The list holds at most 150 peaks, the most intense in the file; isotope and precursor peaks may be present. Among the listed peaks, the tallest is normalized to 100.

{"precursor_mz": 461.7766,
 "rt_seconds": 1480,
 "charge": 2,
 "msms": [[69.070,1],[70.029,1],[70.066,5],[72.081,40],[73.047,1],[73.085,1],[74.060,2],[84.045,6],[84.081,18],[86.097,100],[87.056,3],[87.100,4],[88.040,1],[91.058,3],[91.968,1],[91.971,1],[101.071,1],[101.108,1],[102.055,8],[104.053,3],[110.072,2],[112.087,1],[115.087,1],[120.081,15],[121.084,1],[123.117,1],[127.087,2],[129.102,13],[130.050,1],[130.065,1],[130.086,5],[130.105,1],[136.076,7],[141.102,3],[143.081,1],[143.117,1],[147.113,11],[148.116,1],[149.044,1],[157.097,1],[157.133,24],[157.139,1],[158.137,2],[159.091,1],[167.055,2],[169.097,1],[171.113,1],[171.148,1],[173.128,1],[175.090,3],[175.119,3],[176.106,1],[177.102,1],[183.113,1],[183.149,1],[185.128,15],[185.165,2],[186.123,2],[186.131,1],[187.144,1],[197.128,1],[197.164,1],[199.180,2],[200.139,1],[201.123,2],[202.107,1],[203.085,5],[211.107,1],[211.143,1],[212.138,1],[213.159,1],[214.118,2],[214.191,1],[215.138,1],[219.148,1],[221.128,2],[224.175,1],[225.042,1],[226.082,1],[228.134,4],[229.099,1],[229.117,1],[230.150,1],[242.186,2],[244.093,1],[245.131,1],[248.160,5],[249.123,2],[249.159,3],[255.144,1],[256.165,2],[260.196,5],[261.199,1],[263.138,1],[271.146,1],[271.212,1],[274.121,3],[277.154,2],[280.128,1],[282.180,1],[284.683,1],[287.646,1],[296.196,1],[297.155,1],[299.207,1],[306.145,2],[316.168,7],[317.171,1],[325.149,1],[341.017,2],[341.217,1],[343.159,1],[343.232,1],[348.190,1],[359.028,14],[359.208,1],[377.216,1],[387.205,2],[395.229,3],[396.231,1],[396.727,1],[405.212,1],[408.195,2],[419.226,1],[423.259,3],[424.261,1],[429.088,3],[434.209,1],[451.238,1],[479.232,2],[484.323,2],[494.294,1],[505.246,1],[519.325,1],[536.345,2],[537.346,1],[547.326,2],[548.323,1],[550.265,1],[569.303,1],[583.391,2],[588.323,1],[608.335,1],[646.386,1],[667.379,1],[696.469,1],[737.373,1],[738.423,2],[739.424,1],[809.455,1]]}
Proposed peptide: LAAMLYIK
Chance of being right: 0.99
Other contenders: none
Modified residues: none
Calculated monoisotopic mass: 921.5358 Da
Precursor mass error: +3.1 ppm
Intensity explained: 56%
Backbone bonds with an ion: 7 of 7
Neutral mass: 921.539 Da
Peak labels:
84.081: Imm-K-NH3
86.097: Imm-L/I
87.100: Imm-L/I 13C
101.108: Imm-K
104.053: Imm-M
115.087: int. AA-CO
129.102: y1-H2O
130.086: y1-NH3
136.076: Imm-Y
143.081: int. AA
147.113: y1
148.116: y1 13C
157.133: a2
158.137: a2 13C
175.090: int. AM-CO
185.128: b2
186.131: b2 13C
203.085: int. AM
242.186: y2-H2O
245.131: int. ML
249.159: int. LY-CO
256.165: b3
260.196: y2
261.199: y2 13C
274.121: int. AAM
277.154: int. LY
316.168: int. AML
317.171: int. AML 13C
359.208: a4
387.205: b4
408.195: int. MLY
423.259: y3
424.261: y3 13C
479.232: int. AMLY
536.345: y4
537.346: y4 13C
667.379: y5
738.423: y6
739.424: y6 13C
809.455: y7

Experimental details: The enzyme used for digestion was trypsin. Acquisition details: instrument Q Exactive, fragmentation HCD.